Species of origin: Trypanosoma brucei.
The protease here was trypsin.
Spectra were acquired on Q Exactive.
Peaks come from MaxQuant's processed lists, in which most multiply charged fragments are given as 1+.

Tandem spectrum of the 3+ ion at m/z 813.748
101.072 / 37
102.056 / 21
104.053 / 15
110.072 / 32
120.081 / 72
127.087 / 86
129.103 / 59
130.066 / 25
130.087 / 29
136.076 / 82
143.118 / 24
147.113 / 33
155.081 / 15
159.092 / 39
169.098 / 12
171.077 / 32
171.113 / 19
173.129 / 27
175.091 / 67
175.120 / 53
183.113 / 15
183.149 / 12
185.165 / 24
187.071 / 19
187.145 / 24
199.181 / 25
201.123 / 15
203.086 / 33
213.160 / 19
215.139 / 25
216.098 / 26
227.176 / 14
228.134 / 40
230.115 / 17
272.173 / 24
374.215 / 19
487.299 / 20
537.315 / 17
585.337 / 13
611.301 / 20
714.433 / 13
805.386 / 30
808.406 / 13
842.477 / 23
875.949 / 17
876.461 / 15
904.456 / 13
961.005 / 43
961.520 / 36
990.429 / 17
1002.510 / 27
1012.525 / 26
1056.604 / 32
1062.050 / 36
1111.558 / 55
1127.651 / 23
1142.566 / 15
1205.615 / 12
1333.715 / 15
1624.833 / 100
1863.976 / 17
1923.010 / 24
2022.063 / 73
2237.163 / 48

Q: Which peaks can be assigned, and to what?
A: 175.12 (y1 +R); 374.22 (y3 +AQ); 487.30 (y4 +I); 714.43 (y6 +QV); 842.48 (y7 +Q); 1056.60 (y9 +TL); 1127.65 (y10 +A); 875.95 (y15++); 1863.98 (y16 +L); 961.01 (y17++ +G); 2022.06 (y18 +T); 1062.05 (y19++ +T); 2237.16 (y20 +N); 203.09 (b2 +AM); 1002.51 (y18-H2O++); 175.09 (a2); 101.07 (Imm-Q); 102.06 (Imm-E); 104.05 (Imm-M); 110.07 (Imm-H)

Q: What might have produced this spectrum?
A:
* AMNTTGLEEIDHATLQQVIAQR (very high)

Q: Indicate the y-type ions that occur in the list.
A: y1, y3, y4, y6, y7, y9, y10, y15, y16, y17, y18, y19 and y20.